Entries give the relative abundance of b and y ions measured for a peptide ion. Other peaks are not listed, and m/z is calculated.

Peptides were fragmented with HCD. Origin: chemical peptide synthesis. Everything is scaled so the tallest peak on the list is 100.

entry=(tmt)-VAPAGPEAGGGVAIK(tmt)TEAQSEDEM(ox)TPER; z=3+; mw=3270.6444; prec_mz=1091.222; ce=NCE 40
MZ	Abund	label
175.119	33	y1+
304.162	2	y2+
329.239	100	b1+
400.276	98	b2+
401.214	43	y3+
497.328	6	b3+
502.262	10	y4+
568.366	22	b4+
625.387	29	b5+
649.297	4	y5+
778.340	7	y6+
851.482	12	b7+
867.519	7	b15++
893.367	3	y7+
918.043	4	b16++
922.520	7	b8+
948.446	2	y14++
979.541	6	b9+
982.565	9	b17++
1018.083	4	b18++
1036.562	5	b10+
1082.112	5	b19++
1093.584	14	b11+
1118.552	5	y18++
1125.628	2	b20++
1175.573	2	y20++
1192.652	9	b12+
1247.663	7	b22++
1263.689	10	b13+
1308.537	3	y11+
1352.650	3	y24++
1376.774	3	b14+
1436.695	2	y26++
//

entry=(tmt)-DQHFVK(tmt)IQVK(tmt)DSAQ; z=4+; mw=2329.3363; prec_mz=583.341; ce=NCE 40
MZ	Abund	label
147.076	24	y1+
218.114	6	y2+
305.661	92	b3++
345.197	92	b1+
379.195	44	b4++
405.241	55	b6+++
428.729	11	b5++
442.936	14	b7+++
473.256	100	b2+
485.622	13	b8+++
518.645	3	b9+++
607.358	17	b6++
610.315	77	b3+
637.731	4	b10+++
663.900	12	b7++
676.073	22	b11+++
705.084	13	b12+++
727.930	9	b8++
737.953	15	y9++
757.383	7	b4+
777.430	16	y5+
787.488	20	y10++
856.451	6	b5+
861.022	9	y11++
876.499	9	y6+
1004.557	5	y7+
1013.606	2	b11++
1117.641	3	y8+
//

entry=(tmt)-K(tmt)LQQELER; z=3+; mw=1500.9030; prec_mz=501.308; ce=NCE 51
MZ	Abund	label
175.119	100	y1+
294.218	21	b1++
304.162	9	y2+
350.760	17	b2++
414.789	36	b3++
417.246	16	y3+
478.818	11	b4++
543.340	5	b5++
546.288	6	y4+
587.428	8	b1+
674.347	5	y5+
802.405	4	y6+
828.571	2	b3+
915.489	5	y7+
//

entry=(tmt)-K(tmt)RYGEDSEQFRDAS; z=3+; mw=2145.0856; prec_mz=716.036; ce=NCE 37
MZ	Abund	label
106.050	4	y1+
372.268	14	b2++
448.215	3	y4+
546.832	13	b5++
595.283	3	y5+
604.345	100	b6++
647.861	4	b7++
712.383	32	b8++
723.342	19	y6+
776.412	36	b9++
849.946	12	b10++
852.385	7	y7+
939.417	57	y8+
1054.444	4	y9+
1240.508	5	y11+
1403.571	5	y12+
//